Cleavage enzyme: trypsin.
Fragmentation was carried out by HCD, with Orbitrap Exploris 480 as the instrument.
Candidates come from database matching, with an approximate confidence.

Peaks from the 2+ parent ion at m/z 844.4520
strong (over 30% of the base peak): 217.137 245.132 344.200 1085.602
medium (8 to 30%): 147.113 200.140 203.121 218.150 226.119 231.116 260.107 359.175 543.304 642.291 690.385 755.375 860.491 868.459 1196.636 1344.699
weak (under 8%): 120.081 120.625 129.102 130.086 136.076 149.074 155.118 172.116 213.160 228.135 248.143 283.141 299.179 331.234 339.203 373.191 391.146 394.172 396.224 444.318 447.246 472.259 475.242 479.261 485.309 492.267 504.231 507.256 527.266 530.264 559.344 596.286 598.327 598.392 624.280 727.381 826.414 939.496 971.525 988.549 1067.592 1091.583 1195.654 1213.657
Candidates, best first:
1) MLVMQPQGLMDIIAK, very strong, 99%
Mods: none
Theoretical neutral mass: 1686.8871 Da
Backbone bonds with an ion: 12 of 14
Precursor neutral mass: 1686.889 Da
Order taken from the database: M1-L2, G8-L9
Peak assignments:
* 147.113 = y1
* 218.150 = y2
* 331.234 = y3
* 444.318 = y4
* 559.344 = y5
* 690.385 = y6
* 860.491 = y8
* 988.549 = y9
* 1085.602 = y10
* 543.304 = y10 2+
* 1213.657 = y11
* 1344.699 = y12
* 245.132 = b2
* 344.200 = b3
* 475.242 = b4
* 129.102 = y1-H2O
* 130.086 = y1-NH3
* 200.140 = y2-H2O
* 971.525 = y9-NH3
* 1067.592 = y10-H2O
* 1195.654 = y11-H2O
* 1196.636 = y11-NH3
* 598.327 = y11-H2O 2+
* 217.137 = a2
* 447.246 = a4
* 203.121 = internal-VM-CO
* 213.160 = internal-LV
* 226.119 = internal-QP
* 231.116 = internal-VM
* 260.107 = internal-MQ
* 283.141 = internal-PQG
* 359.175 = internal-VMQ
* 396.224 = internal-PQGL
* 472.259 = internal-LVMQ
* 527.266 = internal-PQGLM
* 642.291 = internal-PQGLMD